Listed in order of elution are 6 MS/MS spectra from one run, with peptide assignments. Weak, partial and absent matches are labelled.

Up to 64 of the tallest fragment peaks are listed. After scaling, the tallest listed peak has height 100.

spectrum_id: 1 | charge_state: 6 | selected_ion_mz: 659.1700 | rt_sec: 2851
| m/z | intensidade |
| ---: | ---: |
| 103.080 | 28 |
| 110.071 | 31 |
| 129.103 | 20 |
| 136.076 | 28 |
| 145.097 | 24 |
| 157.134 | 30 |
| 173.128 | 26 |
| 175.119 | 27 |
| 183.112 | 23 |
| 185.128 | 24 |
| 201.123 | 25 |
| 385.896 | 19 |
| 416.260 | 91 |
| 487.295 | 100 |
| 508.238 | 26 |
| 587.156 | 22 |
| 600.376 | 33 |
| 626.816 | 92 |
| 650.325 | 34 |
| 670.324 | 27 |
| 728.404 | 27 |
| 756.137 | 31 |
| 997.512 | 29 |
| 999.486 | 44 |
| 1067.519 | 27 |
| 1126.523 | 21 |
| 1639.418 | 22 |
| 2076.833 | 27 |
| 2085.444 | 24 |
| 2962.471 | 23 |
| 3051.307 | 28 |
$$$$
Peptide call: VTALEQASEPPRPAEHLEPSHDAGREEAATTALAGLAR selected as M+1
How sure: low
Marked peaks:
* 175.119 = y1+
* 416.260 = y4+
* 487.295 = y5+
* 600.376 = y6+
* 997.512 = y20++
* 201.123 = b2+
* 183.112 = b2-H2O+
* 173.128 = a2+
* 110.071 = Imm-H

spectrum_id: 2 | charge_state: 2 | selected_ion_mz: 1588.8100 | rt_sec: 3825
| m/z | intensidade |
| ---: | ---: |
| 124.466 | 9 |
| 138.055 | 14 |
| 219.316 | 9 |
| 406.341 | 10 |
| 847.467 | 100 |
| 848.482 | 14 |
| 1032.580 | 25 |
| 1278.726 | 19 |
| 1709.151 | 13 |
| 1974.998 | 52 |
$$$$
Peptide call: IVSGEAESVEVTPENLQDFVGKPVFTVER selected as M+1
How sure: low
Marked peaks:
* 847.467 = y7+
* 1032.580 = y9+
* 1278.726 = y11+
* 1974.998 = y17+

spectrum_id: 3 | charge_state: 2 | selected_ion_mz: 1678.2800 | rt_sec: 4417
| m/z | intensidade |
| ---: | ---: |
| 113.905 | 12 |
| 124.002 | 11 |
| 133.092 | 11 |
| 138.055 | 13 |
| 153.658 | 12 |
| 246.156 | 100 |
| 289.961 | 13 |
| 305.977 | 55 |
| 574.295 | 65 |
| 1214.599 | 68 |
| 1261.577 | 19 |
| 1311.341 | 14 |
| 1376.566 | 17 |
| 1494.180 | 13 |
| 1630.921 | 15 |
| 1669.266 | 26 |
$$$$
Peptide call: VGPDTERIYDDDFFQNLDGVANALDNVDAR selected as M+1
How sure: very low
Other candidates: VGPDTERIYDDDFFQN(+0.98)LDGVANALDNVDAR (very low); VGPDTERIYDDDFFQ(+0.98)NLDGVANALDNVDAR (very low)
Either deamidation, or the instrument picked a heavier isotope.
Marked peaks, taking the likeliest candidate:
* 246.156 = y2+
* 574.295 = y5+
* 1214.599 = y12+
* 1261.577 = b11+
* 1669.266 = prec-NH3++

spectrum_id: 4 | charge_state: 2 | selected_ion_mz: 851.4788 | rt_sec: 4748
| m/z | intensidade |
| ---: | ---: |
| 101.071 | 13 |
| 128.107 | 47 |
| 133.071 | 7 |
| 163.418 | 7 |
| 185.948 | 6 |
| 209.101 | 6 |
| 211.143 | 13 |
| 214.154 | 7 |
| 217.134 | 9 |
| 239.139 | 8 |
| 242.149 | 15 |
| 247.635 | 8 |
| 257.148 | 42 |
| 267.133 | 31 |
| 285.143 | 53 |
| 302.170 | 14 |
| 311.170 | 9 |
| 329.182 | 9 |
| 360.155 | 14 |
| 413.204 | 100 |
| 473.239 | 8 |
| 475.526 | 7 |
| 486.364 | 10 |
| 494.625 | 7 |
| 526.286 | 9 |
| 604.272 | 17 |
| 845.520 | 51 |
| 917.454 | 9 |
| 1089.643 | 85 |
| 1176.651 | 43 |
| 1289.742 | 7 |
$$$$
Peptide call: (+42.01)-IEQLSPFPFDLLLK
How sure: very low
Marked peaks:
* 486.364 = y4+
* 845.520 = y7+
* 1089.643 = y9+
* 1176.651 = y10+
* 1289.742 = y11+
* 285.143 = b2+
* 413.204 = b3+
* 526.286 = b4+
* 267.133 = b2-H2O+
* 128.107 = a1+
* 257.148 = a2+
* 214.154 = QL-CO internal
* 242.149 = QL internal
* 311.170 = QLS-H2O internal
* 329.182 = QLS internal
* 360.155 = PFD internal
* 473.239 = PFDL internal
* 604.272 = PFPFD internal
* 101.071 = Imm-Q

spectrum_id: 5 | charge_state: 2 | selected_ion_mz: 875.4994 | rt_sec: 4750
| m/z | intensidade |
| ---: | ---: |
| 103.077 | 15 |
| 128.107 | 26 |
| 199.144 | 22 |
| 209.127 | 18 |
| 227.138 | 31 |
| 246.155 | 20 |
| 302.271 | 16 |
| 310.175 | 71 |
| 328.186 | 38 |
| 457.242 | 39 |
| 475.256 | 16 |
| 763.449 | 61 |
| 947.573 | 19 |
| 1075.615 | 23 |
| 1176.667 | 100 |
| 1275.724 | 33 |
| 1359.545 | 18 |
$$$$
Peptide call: (+42.01)-LATFVTQALIQLYAR
How sure: high
Mods: acetylation on the N-terminus
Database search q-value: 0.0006
Marked peaks:
* 246.155 = y2+
* 763.449 = y6+
* 947.573 = y8+
* 1075.615 = y9+
* 1176.667 = y10+
* 1275.724 = y11+
* 227.138 = b2+
* 328.186 = b3+
* 475.256 = b4+
* 209.127 = b2-H2O+
* 310.175 = b3-H2O+
* 457.242 = b4-H2O+
* 128.107 = a1+
* 199.144 = a2+

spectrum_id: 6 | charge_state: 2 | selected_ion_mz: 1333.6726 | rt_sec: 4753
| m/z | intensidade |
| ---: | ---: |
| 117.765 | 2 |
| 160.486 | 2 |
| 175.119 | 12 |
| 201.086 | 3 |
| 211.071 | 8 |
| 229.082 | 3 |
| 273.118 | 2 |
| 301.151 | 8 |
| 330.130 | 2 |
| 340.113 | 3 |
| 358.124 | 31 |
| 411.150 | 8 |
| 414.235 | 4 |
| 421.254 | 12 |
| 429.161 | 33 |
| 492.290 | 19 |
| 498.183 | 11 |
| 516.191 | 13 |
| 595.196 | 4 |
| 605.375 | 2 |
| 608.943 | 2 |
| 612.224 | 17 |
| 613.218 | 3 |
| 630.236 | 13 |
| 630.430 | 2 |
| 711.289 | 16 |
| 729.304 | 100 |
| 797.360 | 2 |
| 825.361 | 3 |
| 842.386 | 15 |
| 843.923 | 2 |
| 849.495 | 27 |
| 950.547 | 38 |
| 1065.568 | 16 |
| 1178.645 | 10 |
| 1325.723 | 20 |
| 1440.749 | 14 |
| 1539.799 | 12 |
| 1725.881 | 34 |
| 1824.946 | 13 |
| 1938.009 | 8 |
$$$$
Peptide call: (+42.01)-DAEASNVLVGEVDFLDTPFIAFVR
How sure: high
Mods: acetylation on the N-terminus
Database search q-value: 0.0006
Marked peaks:
* 175.119 = y1+
* 421.254 = y3+
* 492.290 = y4+
* 605.375 = y5+
* 849.495 = y7+
* 950.547 = y8+
* 1065.568 = y9+
* 1178.645 = y10+
* 1325.723 = y11+
* 1440.749 = y12+
* 1725.881 = y15+
* 1824.946 = y16+
* 229.082 = b2+
* 358.124 = b3+
* 429.161 = b4+
* 516.191 = b5+
* 630.236 = b6+
* 729.304 = b7+
* 842.386 = b8+
* 211.071 = b2-H2O+
* 340.113 = b3-H2O+
* 411.150 = b4-H2O+
* 498.183 = b5-H2O+
* 612.224 = b6-H2O+
* 711.289 = b7-H2O+
* 825.361 = b8-NH3+
* 201.086 = a2+
* 330.130 = a3+
* 273.118 = ASN internal
* 301.151 = SNV internal
* 414.235 = SNVL internal

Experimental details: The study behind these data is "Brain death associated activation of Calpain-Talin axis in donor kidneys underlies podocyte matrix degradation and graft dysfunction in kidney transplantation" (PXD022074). Source species: Homo sapiens. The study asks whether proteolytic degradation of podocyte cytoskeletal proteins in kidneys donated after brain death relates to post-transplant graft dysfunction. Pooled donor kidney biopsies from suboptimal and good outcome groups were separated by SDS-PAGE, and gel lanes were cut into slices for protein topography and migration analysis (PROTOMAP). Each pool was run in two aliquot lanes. Biopsies homogenised in RIPA with inhibitors; pools of five per outcome separated by SDS-PAGE, lanes cut into horizontal slices, in-gel reduction, alkylation and trypsin digestion; nano-UHPLC-MS/MS on Q Exactive HF, label-free. Recorded for this sample: run type: fraction series; material: kidney cortex biopsy, pooled; fraction: gel slice 07. Peptides were produced with trypsin as the protease. The measurements were made on Q Exactive HF.